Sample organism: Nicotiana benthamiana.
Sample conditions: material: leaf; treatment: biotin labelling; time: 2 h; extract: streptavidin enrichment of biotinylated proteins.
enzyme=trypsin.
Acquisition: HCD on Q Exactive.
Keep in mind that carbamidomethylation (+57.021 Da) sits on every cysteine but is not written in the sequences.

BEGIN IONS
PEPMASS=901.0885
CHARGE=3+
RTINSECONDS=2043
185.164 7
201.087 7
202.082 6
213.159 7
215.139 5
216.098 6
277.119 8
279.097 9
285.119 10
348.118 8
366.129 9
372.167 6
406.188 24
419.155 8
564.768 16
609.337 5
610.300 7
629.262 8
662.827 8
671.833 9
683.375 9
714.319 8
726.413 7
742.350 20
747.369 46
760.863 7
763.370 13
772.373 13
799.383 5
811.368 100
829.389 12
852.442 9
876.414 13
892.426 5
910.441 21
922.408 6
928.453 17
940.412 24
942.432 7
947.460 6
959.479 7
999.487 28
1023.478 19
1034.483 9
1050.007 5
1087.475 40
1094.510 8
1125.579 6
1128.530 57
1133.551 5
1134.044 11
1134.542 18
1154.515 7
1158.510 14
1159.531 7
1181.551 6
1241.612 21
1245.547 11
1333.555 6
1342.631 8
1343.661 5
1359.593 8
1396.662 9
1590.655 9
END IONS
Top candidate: AYHEQLSVAEITNSAFEPSSM(+15.99)M(+15.99)VK
Assignment confidence: very strong, 99%
Matched intensity: 74% | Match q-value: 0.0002
Peak assignments: int AE 201.087, int NS 202.082, int IT 215.139, int TN 216.098, int FE 277.119, b3 372.167, y7^2+ 406.188, int PSSM(+15.99) 419.155, b10^2+ 564.768, b5 629.262, b12-18^2+ 662.827, b12^2+ 671.833, y6 714.319, b6 742.350, y7-64 747.369, b14-18^2+ 763.370, b14^2+ 772.373, b15-17^2+ 799.383, y7 811.368, b7 829.389, y8-64 876.414, b8-18 910.441, y8-18 922.408, b8 928.453, y8 940.412, b9 999.487, y9-64 1023.478, y9 1087.475, y10-64 1094.510, b10 1128.530, y10 1158.510, y11-64 1181.551, b11 1241.612, y11 1245.547, y12 1359.593